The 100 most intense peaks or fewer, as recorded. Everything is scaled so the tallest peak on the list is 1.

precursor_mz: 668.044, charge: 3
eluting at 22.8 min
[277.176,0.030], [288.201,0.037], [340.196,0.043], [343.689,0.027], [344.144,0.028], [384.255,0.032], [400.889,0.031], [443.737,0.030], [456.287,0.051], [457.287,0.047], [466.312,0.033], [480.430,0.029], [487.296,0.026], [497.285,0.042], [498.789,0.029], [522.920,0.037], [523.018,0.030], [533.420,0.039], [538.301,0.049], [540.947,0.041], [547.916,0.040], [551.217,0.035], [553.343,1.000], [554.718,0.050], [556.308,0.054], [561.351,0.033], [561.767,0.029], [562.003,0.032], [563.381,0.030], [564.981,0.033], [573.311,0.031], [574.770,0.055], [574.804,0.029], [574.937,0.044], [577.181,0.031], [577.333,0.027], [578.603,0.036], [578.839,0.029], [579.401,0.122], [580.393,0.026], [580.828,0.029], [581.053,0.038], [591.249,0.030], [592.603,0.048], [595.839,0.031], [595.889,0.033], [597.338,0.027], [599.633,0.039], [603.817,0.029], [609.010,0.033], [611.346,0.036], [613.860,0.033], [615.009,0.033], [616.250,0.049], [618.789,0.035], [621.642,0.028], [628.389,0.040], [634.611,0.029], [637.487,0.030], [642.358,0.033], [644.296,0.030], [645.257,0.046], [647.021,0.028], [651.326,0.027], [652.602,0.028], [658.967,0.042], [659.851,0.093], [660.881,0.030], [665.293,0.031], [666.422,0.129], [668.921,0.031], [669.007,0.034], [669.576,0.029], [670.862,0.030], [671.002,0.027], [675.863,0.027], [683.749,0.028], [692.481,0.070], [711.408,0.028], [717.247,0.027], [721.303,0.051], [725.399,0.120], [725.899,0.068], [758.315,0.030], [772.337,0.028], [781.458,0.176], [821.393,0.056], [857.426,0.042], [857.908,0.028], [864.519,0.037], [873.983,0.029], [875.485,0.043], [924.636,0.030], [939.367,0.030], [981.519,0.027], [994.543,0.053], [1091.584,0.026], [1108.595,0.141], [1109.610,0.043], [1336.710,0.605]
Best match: VRPLILDGEDLDLPPALR
Estimated confidence: 90%
Modifications: none
Chemical formula: C90H152N24O27
Theoretical neutral mass: 2001.1259 Da
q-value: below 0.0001
Source protein: Tubulin/FtsZ GTPase (Amuc_0152, B2ULV2)
Protein's organism: Akkermansia muciniphila
Ions assigned: y2 +LR = 288.201, y4 +PA = 456.287, y5 +P = 553.343, y5²⁺ = 277.176, y6 +L = 666.422, y7 +D = 781.458, y16²⁺ = 873.983, b4 = 466.312, b5 +I = 579.401, b6 +L = 692.481, b8 +DG = 864.519, b9²⁺ +E = 497.285, b10 +D = 1108.595, b11²⁺ +L = 611.346, b12 +D = 1336.710, b13²⁺ +L = 725.399, b10-NH3 = 1091.584, b12-H2O²⁺ = 659.851, internal-DLD = 344.144, b13²⁺ iso1 = 725.899

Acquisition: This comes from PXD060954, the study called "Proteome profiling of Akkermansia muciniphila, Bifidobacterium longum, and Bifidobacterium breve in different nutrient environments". Sampled organism(s): Akkermansia muciniphila ATCC BAA-835. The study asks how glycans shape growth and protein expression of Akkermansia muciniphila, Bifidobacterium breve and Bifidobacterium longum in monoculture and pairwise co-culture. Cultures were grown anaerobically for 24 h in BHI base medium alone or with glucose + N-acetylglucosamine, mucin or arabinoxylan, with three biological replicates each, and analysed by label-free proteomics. The sample: strain: ATCC BAA-835; treatment: monoculture; medium: BHI base medium; material: cell pellet; time: 24 h. The digesting enzyme was trypsin. Spectra from timsTOF Pro.